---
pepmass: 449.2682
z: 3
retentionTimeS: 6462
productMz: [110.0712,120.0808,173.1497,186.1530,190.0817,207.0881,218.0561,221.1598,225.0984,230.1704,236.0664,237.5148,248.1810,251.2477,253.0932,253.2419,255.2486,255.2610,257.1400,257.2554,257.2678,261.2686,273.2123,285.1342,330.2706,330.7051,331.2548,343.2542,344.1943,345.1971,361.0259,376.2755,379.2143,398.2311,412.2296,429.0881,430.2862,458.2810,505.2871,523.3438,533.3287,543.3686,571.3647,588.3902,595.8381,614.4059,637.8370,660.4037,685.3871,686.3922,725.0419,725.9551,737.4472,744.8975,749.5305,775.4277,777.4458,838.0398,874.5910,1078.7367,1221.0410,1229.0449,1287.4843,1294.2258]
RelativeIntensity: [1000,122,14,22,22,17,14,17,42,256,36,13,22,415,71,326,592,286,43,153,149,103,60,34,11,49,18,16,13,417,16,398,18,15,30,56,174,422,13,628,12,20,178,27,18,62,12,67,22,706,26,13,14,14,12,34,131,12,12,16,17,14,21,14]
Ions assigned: 376.2755 -> y(1) | 523.3438 -> y(2) | 660.4037 -> y(3) | 330.7051 -> y(3)^2 | 775.4277 -> y(4) | 345.1971 -> b(1) | 458.2810 -> b(2) | 571.3647 -> b(3) | 686.3922 -> b(4) | 412.2296 -> b(5)^2 | 379.2143 -> y(4)-H2O^2 | 430.2862 -> a(2) | 543.3686 -> a(3) | 225.0984 -> internal DH-CO | 253.0932 -> internal DH | 257.1400 -> internal HF-CO | 285.1342 -> internal HF | 110.0712 -> H immonium | 120.0808 -> F immonium | 230.1704 -> tag ion
Likeliest peptide: [+229.1629]-DLLDHFK[+229.1629]
Est. probability: 99%
Alternatives: none found
Modifications: a TMT 6/10/11-plex tag on the N-terminus and a TMT 6/10/11-plex tag on K7
Molecular formula: C57[13C]8H102N12[15N]2O16
Backbone bonds with an ion: 6 of 6
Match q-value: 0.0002
Order not fixed by the main ion series: none

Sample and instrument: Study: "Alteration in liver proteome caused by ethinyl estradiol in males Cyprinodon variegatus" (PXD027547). Organism: Cyprinodon variegatus. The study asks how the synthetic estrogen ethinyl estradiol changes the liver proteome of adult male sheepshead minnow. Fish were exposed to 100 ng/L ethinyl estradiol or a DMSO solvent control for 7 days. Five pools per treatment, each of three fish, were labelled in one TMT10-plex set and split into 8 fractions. Digest: trypsin. Instrument: LTQ Orbitrap Elite.